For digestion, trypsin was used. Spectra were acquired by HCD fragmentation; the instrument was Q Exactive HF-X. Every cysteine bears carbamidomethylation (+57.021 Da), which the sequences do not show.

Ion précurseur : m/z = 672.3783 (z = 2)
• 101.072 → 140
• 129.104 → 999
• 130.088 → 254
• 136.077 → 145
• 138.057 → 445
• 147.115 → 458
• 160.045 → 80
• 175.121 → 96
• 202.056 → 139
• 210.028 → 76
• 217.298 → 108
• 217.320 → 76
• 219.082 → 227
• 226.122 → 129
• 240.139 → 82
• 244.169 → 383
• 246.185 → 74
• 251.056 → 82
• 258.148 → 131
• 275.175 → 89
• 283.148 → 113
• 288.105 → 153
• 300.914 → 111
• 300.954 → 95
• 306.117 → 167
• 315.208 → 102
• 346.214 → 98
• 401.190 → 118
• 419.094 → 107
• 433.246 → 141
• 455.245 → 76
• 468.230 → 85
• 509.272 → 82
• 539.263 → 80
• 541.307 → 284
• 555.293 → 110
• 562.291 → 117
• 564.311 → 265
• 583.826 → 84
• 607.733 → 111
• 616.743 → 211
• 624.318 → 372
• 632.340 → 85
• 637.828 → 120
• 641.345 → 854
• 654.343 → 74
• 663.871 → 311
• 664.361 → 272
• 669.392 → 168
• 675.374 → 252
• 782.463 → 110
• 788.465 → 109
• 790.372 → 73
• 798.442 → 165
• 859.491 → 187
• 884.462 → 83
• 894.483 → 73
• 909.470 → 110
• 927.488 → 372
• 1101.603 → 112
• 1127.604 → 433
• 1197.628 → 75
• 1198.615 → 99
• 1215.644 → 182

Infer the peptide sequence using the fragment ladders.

With m/z 672.3783 and charge 2+, the precursor has a neutral mass of 1342.742 Da.

Series: y; read from: C-terminus; start: water plus a proton (19.018):
y1 147.115: +128.097 = K
y2 275.175: +128.060 = Q
y3 346.214: +71.039 = A
y4 433.246: +87.032 = S
y5 562.291: +129.045 = E
y6 675.374: +113.083 = L/I
y7 788.465: +113.091 = L/I
y8 859.491: +71.026 = A
y10 1101.603: +242.112 = perhaps E + L/I, or N + Q (order unknown)
y11 1215.644: +114.041 = N
Taking the last y ion from MH+ leaves 128.11 = K

We read the b series from the N-terminus, starting from a proton (1.007):
b ion 782.463: +781.456 = an unassigned stretch
b ion 1197.628: +415.165 = an unassigned stretch
Last b ion to MH+ minus water: 128.11 = K

So far the sequence reads KN[242.112]ALLESAQK, with masses in place of the unread parts. Each L may be isoleucine.

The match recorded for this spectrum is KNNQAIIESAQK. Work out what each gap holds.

NQ accounts for the 242.112 gap (calc. 242.102).
Total: 1342.720 Da calculated, 1342.742 Da from the precursor.

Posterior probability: 99%
Interpreted peaks: 101.072 (imm Q) | 129.104 (y1-H2O) | 130.088 (y1-NH3) | 147.115 (y1) | 226.122 (b2-NH3) | 258.148 (y2-NH3) | 275.175 (y2) | 346.214 (y3) | 433.246 (y4) | 468.230 (b4-NH3) | 539.263 (b5-NH3) | 562.291 (y5) | 663.871 (precursor-NH3++) | 675.374 (y6) | 782.463 (b7) | 788.465 (y7) | 859.491 (y8) | 894.483 (b8-NH3) | 1101.603 (y10) | 1197.628 (b11) | 1198.615 (y11-NH3) | 1215.644 (y11)
Further peaks fit a co-eluting peptide: AM[Oxidation]SIEEKPEAPK (2+, m/z 673.35): 219.082 (b2) | 244.169 (y2) | 306.117 (b3) | 315.208 (y3) | 541.307 (y5) | 798.442 (y7) | 927.488 (y8) | 1127.604 (y10)